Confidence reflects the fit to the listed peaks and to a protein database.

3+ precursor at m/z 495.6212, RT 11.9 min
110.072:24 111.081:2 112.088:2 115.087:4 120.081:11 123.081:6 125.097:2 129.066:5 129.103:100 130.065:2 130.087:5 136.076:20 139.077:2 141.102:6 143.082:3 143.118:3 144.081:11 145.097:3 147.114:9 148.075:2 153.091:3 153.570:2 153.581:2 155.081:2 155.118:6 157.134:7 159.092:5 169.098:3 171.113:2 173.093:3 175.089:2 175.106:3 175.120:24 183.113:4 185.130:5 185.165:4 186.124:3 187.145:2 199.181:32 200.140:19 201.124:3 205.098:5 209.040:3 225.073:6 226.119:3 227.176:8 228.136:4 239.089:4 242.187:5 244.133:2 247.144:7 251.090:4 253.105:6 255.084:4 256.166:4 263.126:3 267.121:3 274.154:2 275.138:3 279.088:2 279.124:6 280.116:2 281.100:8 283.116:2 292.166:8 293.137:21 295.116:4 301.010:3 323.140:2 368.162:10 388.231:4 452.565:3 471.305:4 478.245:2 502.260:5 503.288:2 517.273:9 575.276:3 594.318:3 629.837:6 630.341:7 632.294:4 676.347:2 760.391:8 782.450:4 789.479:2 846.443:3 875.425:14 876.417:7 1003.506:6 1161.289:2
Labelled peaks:
175.120: y1 +R
388.231: y3 +NV
517.273: y4 +E
632.294: y5 +D
760.391: y6 +K
875.425: y7 +D
1003.506: y8 +K
502.260: y8++
594.318: y10++ +AL
629.837: y11++ +A
227.176: b2 +LI
199.181: a2
256.166: int IAA
112.088: imm. R-NH3
630.341: y11++ isotope
Potential peptides:
* LIAALKDKDENVR - near certain
Mods: none; Calculated mass: 1483.8358 Da; Precursor mass error: +4.0 ppm; Bond coverage: 9 of 12; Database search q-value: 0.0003; Protein match: HEAT repeat domain-containing protein (NITMOv2_1179, A0A0K2G9J4); Species: Nitrospira moscoviensis; Measured neutral mass: 1483.842 Da

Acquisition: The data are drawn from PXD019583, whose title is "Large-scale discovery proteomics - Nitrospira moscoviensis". This sample is of Nitrospira moscoviensis origin. The sample: strain: M-1; genome: NZ_CP011801.1; material: cells; medium: NOB mineral salts medium with nitrite; setting: membrane bioreactor, steady state; extract: membrane protein fraction (DDM solubilised). Proteins were digested with trypsin. Mass spectrometer: Q Exactive.